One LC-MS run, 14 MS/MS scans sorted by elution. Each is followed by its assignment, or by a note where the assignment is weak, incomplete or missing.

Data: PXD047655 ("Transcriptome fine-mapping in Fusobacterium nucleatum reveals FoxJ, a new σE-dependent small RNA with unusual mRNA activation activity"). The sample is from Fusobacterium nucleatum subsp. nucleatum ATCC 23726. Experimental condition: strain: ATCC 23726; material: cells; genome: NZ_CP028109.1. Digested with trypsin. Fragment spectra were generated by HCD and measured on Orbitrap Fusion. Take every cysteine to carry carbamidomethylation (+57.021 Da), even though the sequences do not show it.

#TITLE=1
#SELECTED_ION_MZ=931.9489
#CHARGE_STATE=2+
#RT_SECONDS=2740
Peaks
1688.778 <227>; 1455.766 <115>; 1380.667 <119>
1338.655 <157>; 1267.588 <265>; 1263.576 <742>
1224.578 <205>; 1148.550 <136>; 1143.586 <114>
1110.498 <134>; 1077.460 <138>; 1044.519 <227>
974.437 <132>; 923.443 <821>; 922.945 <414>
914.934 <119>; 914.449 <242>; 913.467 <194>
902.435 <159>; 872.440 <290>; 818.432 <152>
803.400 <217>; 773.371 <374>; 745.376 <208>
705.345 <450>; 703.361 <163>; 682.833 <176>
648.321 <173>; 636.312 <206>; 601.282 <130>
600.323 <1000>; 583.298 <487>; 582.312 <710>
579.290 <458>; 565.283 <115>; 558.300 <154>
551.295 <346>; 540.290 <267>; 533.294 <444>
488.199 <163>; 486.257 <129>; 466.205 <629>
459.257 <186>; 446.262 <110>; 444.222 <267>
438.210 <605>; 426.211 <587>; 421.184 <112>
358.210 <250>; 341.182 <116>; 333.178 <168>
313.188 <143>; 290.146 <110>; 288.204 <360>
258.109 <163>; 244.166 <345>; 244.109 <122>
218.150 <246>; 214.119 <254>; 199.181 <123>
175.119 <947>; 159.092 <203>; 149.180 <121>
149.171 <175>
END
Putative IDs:
#1 AGEAHLGHVFEDGPRDR	99%
Modifications: none | Elemental formula: C79H119N27O26 | Species: Fusobacterium nucleatum
Peak assignments: 175.119: y1 | 290.146: y2 | 600.323: y5 | 803.400: y14²⁺ | 258.109: b3 | 466.205: b5 | 579.290: b6 | 636.312: b7 | 773.371: b8 | 872.440: b9 | 1148.550: b11 | 1263.576: b12 | 1688.778: b16 | 582.312: y5-H2O | 583.298: y5-NH3 | 974.437: y8-NH3 | 1267.588: y11-NH3 | 1380.667: y12-NH3 | 438.210: a5 | 551.295: a6 | 745.376: a8 | 922.945: p-H2O²⁺ | 923.443: p-NH3²⁺ | 426.211: internal DGPR

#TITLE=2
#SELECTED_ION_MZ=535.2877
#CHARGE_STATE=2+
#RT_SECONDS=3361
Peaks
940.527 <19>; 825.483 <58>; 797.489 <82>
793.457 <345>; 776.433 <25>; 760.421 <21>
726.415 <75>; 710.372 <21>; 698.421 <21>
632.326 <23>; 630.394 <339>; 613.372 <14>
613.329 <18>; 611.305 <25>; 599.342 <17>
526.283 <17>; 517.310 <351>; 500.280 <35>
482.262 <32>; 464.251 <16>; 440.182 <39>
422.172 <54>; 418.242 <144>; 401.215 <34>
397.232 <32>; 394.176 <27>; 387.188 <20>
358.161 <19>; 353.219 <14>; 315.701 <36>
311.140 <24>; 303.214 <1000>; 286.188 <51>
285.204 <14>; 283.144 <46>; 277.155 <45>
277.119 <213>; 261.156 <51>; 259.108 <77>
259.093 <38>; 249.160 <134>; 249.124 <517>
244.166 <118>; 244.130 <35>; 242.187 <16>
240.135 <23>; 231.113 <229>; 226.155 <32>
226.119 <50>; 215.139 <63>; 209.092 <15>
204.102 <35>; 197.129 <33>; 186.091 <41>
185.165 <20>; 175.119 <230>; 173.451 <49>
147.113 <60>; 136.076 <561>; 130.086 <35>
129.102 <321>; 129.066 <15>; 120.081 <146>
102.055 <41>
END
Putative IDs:
#1 EFYIVDKR	99%
Modifications: none | Elemental formula: C50H76N12O14 | Species: Fusobacterium nucleatum
Peak assignments: 175.119: y1 | 303.214: y2 | 418.242: y3 | 517.310: y4 | 630.394: y5 | 315.701: y5²⁺ | 793.457: y6 | 397.232: y6²⁺ | 940.527: y7 | 277.119: b2 | 440.182: b3 | 285.204: y2-H2O | 286.188: y2-NH3 | 401.215: y3-NH3 | 500.280: y4-NH3 | 613.372: y5-NH3 | 776.433: y6-NH3 | 259.108: b2-H2O | 422.172: b3-H2O | 102.055: a1 | 249.124: a2 | 526.283: p-H2O²⁺ | 244.130: internal DK | 249.160: internal YI-CO | 277.155: internal YI | 283.144: internal FY-CO | 311.140: internal FY | 120.081: immonium F | 136.076: immonium Y

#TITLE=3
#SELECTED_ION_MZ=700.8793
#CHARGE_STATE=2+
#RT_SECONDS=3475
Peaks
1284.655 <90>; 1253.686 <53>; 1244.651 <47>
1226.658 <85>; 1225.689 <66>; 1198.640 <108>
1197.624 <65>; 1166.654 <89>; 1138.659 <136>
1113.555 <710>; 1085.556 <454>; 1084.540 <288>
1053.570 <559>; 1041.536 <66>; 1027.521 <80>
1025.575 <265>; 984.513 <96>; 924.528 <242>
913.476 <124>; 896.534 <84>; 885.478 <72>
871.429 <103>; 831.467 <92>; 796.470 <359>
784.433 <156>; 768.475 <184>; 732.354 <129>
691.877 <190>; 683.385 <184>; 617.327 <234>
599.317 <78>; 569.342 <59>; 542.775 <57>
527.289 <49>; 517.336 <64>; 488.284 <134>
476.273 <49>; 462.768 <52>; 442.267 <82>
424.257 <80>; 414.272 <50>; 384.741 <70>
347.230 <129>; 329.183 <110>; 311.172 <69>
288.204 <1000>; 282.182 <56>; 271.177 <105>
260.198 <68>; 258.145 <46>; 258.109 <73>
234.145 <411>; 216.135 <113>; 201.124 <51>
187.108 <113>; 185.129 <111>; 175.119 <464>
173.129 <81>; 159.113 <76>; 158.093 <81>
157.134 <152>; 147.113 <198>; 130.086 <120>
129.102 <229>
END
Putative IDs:
#1 VSLGGVRDEAEIR	99%
Modifications: none | Elemental formula: C58H101N19O21 | Species: Fusobacterium nucleatum
Peak assignments: 175.119: y1 | 288.204: y2 | 488.284: y4 | 617.327: y5 | 732.354: y6 | 187.108: b2 | 784.433: b8 | 913.476: b9 | 984.513: b10 | 1113.555: b11 | 158.093: y1-NH3 | 271.177: y2-NH3 | 599.317: y5-H2O | 871.429: y7-NH3 | 1027.521: y9-NH3 | 1084.540: y10-NH3 | 542.775: y10-NH3²⁺ | 1197.624: y11-NH3 | 1284.655: y12-NH3 | 282.182: b3-H2O | 159.113: a2 | 885.478: a9 | 1085.556: a11 | 691.877: p-H2O²⁺ | 173.129: internal SL-CO | 201.124: internal SL | 258.145: internal SLG
Likely also present: AIIRDGGIQELSK (2+, m/z 700.40): 147.113: y1 | 185.129: b2 | 234.145: y2 | 347.230: y3 | 476.273: y4 | 569.342: b5 | 683.385: b7 | 796.470: b8 | 924.528: b9 | 1053.570: b10 | 1166.654: b11 | 1253.686: b12

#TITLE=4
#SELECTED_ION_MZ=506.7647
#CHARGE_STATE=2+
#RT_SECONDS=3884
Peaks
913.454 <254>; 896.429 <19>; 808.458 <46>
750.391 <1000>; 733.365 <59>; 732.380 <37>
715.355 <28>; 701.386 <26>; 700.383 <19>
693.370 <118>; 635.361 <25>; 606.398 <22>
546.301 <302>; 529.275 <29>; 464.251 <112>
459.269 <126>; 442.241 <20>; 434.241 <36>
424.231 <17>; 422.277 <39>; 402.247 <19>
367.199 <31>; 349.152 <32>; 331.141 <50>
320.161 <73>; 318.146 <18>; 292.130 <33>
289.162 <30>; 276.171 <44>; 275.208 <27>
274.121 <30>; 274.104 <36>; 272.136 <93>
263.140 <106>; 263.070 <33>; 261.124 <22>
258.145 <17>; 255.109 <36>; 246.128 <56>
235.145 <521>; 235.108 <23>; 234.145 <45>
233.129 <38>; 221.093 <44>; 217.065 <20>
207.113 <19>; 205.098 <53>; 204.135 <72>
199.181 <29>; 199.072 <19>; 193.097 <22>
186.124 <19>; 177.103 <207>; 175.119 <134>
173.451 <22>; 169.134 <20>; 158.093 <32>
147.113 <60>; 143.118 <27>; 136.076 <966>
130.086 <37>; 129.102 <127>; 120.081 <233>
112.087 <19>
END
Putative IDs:
#1 VYGFSGINR	99%
Modifications: none | Elemental formula: C46H69N13O13 | Species: Fusobacterium nucleatum
Peak assignments: 175.119: y1 | 289.162: y2 | 402.247: y3 | 459.269: y4 | 546.301: y5 | 693.370: y6 | 750.391: y7 | 913.454: y8 | 263.140: b2 | 320.161: b3 | 158.093: y1-NH3 | 272.136: y2-NH3 | 442.241: y4-NH3 | 529.275: y5-NH3 | 732.380: y7-H2O | 733.365: y7-NH3 | 896.429: y8-NH3 | 235.145: a2 | 177.103: internal GF-CO | 193.097: internal YG-CO | 205.098: internal GF | 207.113: internal FS-CO | 221.093: internal YG | 235.108: internal FS | 258.145: internal SGI | 274.121: internal GFS-H2O | 292.130: internal GFS | 349.152: internal GFSG | 112.087: immonium R-NH3 | 120.081: immonium F | 136.076: immonium Y

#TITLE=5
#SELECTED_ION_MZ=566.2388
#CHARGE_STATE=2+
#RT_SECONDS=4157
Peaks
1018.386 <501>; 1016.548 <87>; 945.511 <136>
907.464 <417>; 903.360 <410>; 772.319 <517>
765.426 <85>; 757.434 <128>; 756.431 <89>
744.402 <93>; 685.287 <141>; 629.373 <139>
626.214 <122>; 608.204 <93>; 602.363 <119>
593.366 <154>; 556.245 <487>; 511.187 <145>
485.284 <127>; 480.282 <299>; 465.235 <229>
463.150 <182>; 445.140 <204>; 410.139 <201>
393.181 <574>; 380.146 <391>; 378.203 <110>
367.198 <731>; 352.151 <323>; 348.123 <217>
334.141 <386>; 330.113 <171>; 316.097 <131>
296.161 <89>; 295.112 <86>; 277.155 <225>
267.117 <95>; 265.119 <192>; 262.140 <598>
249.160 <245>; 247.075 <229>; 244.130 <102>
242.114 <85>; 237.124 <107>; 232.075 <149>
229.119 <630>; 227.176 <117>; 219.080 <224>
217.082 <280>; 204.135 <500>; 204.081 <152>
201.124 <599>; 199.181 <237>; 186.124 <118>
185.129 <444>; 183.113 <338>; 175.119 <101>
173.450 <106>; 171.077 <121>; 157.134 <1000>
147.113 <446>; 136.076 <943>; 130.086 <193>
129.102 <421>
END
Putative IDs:
#1 IDMSEYMDK	99%
Modifications: none | Elemental formula: C47H74N10O18S2 | Species: Fusobacterium nucleatum
Peak assignments: 147.113: y1 | 262.140: y2 | 393.181: y3 | 556.245: y4 | 685.287: y5 | 772.319: y6 | 903.360: y7 | 1018.386: y8 | 229.119: b2 | 129.102: y1-H2O | 130.086: y1-NH3 | 244.130: y2-H2O | 334.141: y5-H2O²⁺ | 201.124: a2 | 330.113: internal MSE-H2O | 348.123: internal MSE | 380.146: internal SEY | 410.139: internal YMD | 463.150: internal DMSE | 511.187: internal MSEY | 136.076: immonium Y
Likely also present: LASTYIIYGK (2+, m/z 564.82): 185.129: b2 | 204.135: y2 | 367.198: y3 | 480.282: y4 | 593.366: y5 | 756.431: y6

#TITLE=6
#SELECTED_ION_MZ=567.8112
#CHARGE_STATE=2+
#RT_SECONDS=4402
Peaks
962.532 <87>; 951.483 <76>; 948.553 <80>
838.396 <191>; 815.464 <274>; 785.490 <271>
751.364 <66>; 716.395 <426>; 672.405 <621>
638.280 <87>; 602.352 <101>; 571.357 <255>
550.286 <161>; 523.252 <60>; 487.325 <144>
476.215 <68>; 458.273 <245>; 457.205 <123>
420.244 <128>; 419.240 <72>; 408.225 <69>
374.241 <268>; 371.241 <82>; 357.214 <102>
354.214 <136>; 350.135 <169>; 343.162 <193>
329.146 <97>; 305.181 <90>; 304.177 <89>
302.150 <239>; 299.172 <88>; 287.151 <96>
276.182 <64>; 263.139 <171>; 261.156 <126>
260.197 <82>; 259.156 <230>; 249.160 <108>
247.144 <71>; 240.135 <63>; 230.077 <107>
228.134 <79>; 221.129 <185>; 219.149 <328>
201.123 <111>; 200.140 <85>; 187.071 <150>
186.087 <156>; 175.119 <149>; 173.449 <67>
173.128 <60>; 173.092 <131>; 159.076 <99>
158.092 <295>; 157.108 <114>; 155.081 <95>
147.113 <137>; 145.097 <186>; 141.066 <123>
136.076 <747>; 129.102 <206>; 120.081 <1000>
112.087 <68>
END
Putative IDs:
#1 GEYLTLSPVR	50%
#2 GEYITLSPVR	50%
I/L variants: identical fragment masses.
Peak assignments, assuming the first: 175.119: y1 | 371.241: y3 | 458.273: y4 | 571.357: y5 | 672.405: y6 | 785.490: y7 | 948.553: y8 | 187.071: b2 | 350.135: b3 | 157.108: y1-H2O | 158.092: y1-NH3 | 354.214: y3-NH3 | 159.076: a2 | 112.087: immonium R-NH3 | 136.076: immonium Y
Likely also present: ATFVNDINLK (2+, m/z 567.81): 147.113: y1 | 173.092: b2 | 260.197: y2 | 374.241: y3 | 487.325: y4 | 602.352: y5 | 716.395: y6 | 815.464: y7 | 962.532: y8

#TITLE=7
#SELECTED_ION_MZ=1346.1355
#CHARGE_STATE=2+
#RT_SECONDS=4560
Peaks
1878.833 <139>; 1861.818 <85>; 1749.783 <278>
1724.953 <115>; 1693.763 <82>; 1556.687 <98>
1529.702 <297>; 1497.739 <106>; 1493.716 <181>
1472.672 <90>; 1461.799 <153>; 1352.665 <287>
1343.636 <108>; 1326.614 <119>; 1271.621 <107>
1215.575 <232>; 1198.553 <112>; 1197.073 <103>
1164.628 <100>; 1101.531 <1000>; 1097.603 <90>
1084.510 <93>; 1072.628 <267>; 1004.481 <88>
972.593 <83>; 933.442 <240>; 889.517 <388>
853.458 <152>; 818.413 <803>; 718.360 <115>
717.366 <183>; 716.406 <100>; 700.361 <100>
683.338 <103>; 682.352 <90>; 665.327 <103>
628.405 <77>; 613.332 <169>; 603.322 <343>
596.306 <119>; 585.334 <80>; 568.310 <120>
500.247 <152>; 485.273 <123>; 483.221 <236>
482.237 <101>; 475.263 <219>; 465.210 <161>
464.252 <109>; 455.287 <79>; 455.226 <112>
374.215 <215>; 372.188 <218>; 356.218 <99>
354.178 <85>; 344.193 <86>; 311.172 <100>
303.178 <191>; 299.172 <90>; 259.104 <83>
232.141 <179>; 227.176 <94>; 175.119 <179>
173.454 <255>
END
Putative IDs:
#1 GAIGSNISIEGYGEQNPADTNQTAAGR	99%
Modifications: none | Elemental formula: C110H175N35O44 | Species: Fusobacterium nucleatum
Peak assignments: 175.119: y1 | 232.141: y2 | 303.178: y3 | 374.215: y4 | 475.263: y5 | 603.322: y6 | 717.366: y7 | 818.413: y8 | 933.442: y9 | 1004.481: y10 | 1101.531: y11 | 1215.575: y12 | 1343.636: y13 | 1472.672: y14 | 1529.702: y15 | 1749.783: y17 | 1878.833: y18 | 299.172: b4 | 500.247: b6 | 613.332: b7 | 700.361: b8 | 1084.510: y11-NH3 | 1198.553: y12-NH3 | 1326.614: y13-NH3 | 1861.818: y18-NH3 | 482.237: b6-H2O | 483.221: b6-NH3 | 596.306: b7-NH3 | 682.352: b8-H2O | 683.338: b8-NH3 | 585.334: a7 | 259.104: internal GSN | 372.188: internal IGSN

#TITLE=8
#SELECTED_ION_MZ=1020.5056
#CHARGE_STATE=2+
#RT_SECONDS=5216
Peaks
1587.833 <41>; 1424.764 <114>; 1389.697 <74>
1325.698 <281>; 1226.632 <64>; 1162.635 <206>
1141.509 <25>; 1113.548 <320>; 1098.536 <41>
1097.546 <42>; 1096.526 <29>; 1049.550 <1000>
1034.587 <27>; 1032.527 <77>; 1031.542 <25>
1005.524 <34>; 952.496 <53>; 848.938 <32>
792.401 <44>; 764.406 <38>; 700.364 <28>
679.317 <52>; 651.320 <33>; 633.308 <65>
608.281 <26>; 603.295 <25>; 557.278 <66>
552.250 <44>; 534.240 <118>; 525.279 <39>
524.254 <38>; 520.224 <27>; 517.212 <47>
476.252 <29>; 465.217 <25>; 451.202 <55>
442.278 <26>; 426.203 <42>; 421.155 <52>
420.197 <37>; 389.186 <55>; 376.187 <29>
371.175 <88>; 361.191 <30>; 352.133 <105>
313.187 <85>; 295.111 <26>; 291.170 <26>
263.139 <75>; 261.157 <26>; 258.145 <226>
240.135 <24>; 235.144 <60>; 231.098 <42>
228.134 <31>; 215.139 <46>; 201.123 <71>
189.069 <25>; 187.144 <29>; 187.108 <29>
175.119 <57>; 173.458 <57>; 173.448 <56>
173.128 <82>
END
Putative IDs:
#1 SIGMYVYLPGNTTHAIM[Oxidation]R	90%
Modifications: oxidation on M17 | Elemental formula: C90H142N24O26S2 | Species: Fusobacterium nucleatum
Peak assignments: 175.119: y1 | 1113.548: y10 | 557.278: y10²⁺ | 1226.632: y11 | 1389.697: y12 | 201.123: b2 | 258.145: b3 | 389.186: b4 | 552.250: b5 | 651.320: b6 | 442.278: y4-CH4SO | 952.496: y9-CH4SO | 1049.550: y10-CH4SO | 1096.526: y10-NH3 | 525.279: y10-CH4SO²⁺ | 1162.635: y11-CH4SO | 1325.698: y12-CH4SO | 1424.764: y13-CH4SO | 1587.833: y14-CH4SO | 240.135: b3-H2O | 371.175: b4-H2O | 534.240: b5-H2O | 633.308: b6-H2O | 173.128: a2 | 361.191: a4 | 524.254: a5 | 352.133: internal GMY | 426.203: internal YVY | 451.202: internal GMYV | 465.217: internal IGMY | 608.281: internal PGNTTH

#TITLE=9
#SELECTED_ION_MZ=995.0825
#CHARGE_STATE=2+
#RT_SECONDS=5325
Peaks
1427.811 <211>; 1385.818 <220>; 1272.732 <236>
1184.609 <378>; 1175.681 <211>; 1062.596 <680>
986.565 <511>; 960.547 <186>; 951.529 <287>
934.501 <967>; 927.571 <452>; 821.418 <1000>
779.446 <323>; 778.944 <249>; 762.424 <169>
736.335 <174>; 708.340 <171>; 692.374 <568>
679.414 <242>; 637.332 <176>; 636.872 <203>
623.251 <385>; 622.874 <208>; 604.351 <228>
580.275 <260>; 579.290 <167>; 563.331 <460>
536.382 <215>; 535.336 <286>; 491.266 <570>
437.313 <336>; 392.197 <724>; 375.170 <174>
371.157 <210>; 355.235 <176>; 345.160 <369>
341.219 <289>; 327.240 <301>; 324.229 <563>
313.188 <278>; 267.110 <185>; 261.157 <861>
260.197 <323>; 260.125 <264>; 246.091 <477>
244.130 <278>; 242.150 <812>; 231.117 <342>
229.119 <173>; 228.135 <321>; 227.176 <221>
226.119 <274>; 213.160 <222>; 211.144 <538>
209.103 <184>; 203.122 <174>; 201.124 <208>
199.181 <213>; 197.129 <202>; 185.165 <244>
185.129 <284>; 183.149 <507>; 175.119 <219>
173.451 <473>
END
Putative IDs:
#1 IAGIAHEELKPIIIVMNK	99%
Modifications: none | Elemental formula: C91H157N23O24S | Species: Fusobacterium nucleatum
Peak assignments: 261.157: y2 | 392.197: y3 | 491.266: y4 | 604.351: y5 | 927.571: y8 | 185.129: b2 | 242.150: b3 | 355.235: b4 | 563.331: b6 | 692.374: b7 | 821.418: b8 | 934.501: b9 | 1062.596: b10 | 1272.732: b12 | 636.872: b12²⁺ | 1385.818: b13 | 244.130: y2-NH3 | 375.170: y3-NH3 | 327.240: a4 | 535.336: a6 | 986.565: p-NH3²⁺ | 183.149: internal PI-CO | 185.165: internal IV-CO | 199.181: internal II-CO | 203.122: internal VM-CO | 209.103: internal AH | 211.144: internal PI | 213.160: internal IV | 227.176: internal II | 231.117: internal VM | 246.091: internal MN | 267.110: internal HE | 313.188: internal AGIA | 324.229: internal PII | 345.160: internal VMN | 437.313: internal PIII | 536.382: internal PIIIV

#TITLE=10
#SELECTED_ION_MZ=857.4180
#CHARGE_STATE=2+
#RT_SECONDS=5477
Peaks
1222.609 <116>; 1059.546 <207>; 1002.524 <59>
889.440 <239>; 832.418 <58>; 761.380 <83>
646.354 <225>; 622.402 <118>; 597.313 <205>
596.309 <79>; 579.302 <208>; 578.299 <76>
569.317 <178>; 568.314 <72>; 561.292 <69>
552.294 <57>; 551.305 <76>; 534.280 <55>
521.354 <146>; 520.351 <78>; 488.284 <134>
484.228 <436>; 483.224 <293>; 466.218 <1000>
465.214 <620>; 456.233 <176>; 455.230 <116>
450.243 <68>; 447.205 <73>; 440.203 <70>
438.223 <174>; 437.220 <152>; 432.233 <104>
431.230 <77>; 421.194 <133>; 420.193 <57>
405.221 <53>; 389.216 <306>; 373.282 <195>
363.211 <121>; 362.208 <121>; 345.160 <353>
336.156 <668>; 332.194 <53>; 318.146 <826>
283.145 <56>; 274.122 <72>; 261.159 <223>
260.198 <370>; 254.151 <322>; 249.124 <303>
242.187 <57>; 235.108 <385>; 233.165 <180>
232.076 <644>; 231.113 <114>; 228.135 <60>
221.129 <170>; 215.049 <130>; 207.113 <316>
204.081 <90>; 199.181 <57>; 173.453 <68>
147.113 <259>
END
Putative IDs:
#1 ACLFYGLGADGTVGANK	99%
Modifications: only the fixed ones | Elemental formula: C75H116N20O24S
Peak assignments: 147.113: y1 | 261.159: y2 | 332.194: y3 | 389.216: y4 | 488.284: y5 | 646.354: y7 | 761.380: y8 | 832.418: y9 | 889.440: y10 | 1002.524: y11 | 1059.546: y12 | 1222.609: y13 | 232.076: b2 | 345.160: b3 | 204.081: a2 | 228.135: internal GLG | 421.194: internal CLF

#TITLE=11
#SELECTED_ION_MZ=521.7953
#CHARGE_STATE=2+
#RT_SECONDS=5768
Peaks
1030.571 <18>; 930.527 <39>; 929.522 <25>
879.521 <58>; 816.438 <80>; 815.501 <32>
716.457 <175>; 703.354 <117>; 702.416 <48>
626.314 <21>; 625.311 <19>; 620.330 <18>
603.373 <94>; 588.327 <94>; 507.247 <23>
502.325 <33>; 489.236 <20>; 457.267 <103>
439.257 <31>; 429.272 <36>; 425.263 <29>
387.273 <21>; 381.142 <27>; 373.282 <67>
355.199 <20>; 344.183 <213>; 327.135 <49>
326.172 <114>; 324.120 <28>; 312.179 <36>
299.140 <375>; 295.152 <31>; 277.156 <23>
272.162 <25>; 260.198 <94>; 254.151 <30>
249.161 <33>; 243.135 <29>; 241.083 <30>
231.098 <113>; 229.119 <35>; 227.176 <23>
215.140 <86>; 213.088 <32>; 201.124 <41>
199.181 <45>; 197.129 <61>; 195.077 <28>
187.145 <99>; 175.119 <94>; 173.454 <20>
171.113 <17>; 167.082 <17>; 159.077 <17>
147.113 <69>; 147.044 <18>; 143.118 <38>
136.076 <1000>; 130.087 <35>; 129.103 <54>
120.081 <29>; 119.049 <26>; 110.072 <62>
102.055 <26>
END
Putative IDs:
#1 YYLTELLK	99%
Modifications: none | Elemental formula: C51H79N9O14 | Species: Fusobacterium nucleatum
Peak assignments: 147.113: y1 | 260.198: y2 | 373.282: y3 | 502.325: y4 | 603.373: y5 | 716.457: y6 | 879.521: y7 | 327.135: b2 | 129.103: y1-H2O | 130.087: y1-NH3 | 299.140: a2 | 187.145: internal LT-CO | 197.129: internal LT-H2O | 199.181: internal LL-CO | 213.088: internal TE-H2O | 215.140: internal LT | 227.176: internal LL | 231.098: internal TE | 243.135: internal EL | 249.161: internal YL-CO | 277.156: internal YL | 326.172: internal LTE-H2O | 344.183: internal LTE | 457.267: internal LTEL | 507.247: internal YLTE | 102.055: immonium E | 136.076: immonium Y

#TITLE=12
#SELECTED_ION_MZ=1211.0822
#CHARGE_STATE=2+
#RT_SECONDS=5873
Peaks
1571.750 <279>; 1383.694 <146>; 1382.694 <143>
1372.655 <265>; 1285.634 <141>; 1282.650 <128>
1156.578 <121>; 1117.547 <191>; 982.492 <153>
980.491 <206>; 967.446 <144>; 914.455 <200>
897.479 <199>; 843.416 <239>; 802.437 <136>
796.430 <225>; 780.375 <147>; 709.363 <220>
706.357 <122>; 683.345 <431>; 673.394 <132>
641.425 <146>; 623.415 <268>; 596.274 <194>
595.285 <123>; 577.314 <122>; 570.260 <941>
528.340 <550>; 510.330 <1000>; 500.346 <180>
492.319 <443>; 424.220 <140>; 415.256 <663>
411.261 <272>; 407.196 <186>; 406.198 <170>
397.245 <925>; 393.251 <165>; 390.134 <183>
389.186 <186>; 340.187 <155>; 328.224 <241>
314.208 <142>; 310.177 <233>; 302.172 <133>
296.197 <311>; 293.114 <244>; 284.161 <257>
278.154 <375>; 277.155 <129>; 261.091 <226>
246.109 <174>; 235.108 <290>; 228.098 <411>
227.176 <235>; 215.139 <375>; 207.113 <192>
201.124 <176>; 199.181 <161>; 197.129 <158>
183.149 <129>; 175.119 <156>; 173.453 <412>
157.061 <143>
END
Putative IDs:
#1 LNGDSLSYAQSEELAHEISMAR	45%
#2 INGDSLSYAQSEELAHELSMAR	45%
I/L variants: identical fragment masses.
Peak assignments, assuming the first: 175.119: y1 | 577.314: y5 | 706.357: y6 | 843.416: y7 | 914.455: y8 | 1156.578: y10 | 1285.634: y11 | 1372.655: y12 | 1571.750: y14

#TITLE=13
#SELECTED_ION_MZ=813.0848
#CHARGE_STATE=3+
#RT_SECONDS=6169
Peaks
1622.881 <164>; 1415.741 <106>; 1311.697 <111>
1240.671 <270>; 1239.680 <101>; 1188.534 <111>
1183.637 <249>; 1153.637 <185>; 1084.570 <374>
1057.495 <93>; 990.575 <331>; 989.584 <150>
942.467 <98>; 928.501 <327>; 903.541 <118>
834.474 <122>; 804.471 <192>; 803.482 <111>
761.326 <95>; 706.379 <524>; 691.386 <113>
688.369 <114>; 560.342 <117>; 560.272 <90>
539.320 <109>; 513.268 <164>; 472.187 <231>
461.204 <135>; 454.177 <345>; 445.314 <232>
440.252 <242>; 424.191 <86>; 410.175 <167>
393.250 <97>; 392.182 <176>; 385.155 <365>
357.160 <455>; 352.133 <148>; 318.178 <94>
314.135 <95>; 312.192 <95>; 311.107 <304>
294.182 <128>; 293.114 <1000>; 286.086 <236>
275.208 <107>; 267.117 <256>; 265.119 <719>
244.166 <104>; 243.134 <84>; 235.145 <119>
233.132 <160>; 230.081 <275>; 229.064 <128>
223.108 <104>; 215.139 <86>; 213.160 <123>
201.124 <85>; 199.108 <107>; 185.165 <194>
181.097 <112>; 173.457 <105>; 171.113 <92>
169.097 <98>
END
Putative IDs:
#1 YEVYM[Oxidation]LPTLQVSYKPTDFVK	90%
Modifications: oxidation on M5 | Elemental formula: C115H173N23O33S | Species: Fusobacterium nucleatum
Peak assignments: 393.250: y3 | 706.379: y6 | 834.474: y7 | 1084.570: y9 | 1183.637: y10 | 1311.697: y11 | 1622.881: y14 | 293.114: b2 | 392.182: b3 | 688.369: y6-H2O | 265.119: a2 | 294.182: internal LPT-H2O | 312.192: internal LPT | 314.135: internal PTD | 410.175: internal VYM[Oxidation] | 424.191: internal YM[Oxidation]L | 440.252: internal PTLQ | 461.204: internal PTDF | 539.320: internal PTLQV | 560.272: internal PTDFV

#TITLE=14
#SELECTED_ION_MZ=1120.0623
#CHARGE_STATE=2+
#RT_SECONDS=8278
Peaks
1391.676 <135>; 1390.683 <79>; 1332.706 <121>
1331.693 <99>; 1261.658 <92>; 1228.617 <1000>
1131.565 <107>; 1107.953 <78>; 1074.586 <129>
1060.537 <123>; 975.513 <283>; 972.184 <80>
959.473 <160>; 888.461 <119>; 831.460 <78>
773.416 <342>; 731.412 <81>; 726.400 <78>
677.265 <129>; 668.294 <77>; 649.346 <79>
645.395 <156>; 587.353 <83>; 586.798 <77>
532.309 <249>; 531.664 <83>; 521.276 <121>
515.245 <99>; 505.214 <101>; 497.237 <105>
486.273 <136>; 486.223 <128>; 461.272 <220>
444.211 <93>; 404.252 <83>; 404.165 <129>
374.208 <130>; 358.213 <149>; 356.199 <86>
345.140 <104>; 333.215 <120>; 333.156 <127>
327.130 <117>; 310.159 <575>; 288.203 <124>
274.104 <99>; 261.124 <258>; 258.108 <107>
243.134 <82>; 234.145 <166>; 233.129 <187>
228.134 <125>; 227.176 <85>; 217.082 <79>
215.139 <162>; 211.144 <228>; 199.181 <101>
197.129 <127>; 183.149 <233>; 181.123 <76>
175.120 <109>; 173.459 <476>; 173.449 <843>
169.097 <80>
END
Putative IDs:
#1 YPIFQGAMAWVSGGELAGAVSK	99%
Modifications: none | Elemental formula: C103H155N25O29S | Species: Fusobacterium nucleatum
Peak assignments: 234.145: y2 | 333.215: y3 | 404.252: y4 | 461.272: y5 | 532.309: y6 | 645.395: y7 | 831.460: y9 | 975.513: y11 | 1074.586: y12 | 1331.693: y14 | 261.124: b2 | 374.208: b3 | 521.276: b4 | 356.199: b3-H2O | 1390.683: b13-H2O | 233.129: a2 | 228.134: internal GAV | 333.156: internal FQG | 358.213: internal PIF | 486.273: internal PIFQ | 1332.706: y14+i